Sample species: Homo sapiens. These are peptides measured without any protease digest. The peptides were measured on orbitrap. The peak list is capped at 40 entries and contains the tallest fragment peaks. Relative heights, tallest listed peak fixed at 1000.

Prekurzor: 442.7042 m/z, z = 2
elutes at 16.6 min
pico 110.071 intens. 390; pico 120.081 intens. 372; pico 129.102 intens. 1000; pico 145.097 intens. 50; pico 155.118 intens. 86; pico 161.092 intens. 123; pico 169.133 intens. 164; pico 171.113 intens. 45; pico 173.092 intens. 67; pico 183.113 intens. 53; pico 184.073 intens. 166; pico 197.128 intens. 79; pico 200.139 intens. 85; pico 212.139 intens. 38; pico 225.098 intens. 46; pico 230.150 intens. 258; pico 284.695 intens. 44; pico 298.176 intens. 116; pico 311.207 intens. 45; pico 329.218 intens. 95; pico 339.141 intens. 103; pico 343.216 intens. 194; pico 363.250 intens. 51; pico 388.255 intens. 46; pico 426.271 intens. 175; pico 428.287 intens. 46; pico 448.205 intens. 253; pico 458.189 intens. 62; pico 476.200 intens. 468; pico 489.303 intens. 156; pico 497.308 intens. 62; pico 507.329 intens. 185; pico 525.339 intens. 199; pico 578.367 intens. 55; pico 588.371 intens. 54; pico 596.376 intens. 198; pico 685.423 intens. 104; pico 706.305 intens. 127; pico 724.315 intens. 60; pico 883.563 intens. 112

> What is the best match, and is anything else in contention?
HSGGHFTAA
Reliability: secure

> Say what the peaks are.
110.071 = immonium H, 120.081 = immonium F, 161.092 = y_2, 225.098 = b_2, 339.141 = b_4, 448.205 = a_5, 458.189 = b_5-H2O, 476.200 = b_5, 706.305 = b_7-H2O, 724.315 = b_7
Probable co-eluting peptide: KAPVTKVAA [z=2] - 200.139 = b_2, 388.255 = y_4, 489.303 = y_5, 497.308 = b_5, 588.371 = y_6, 685.423 = y_7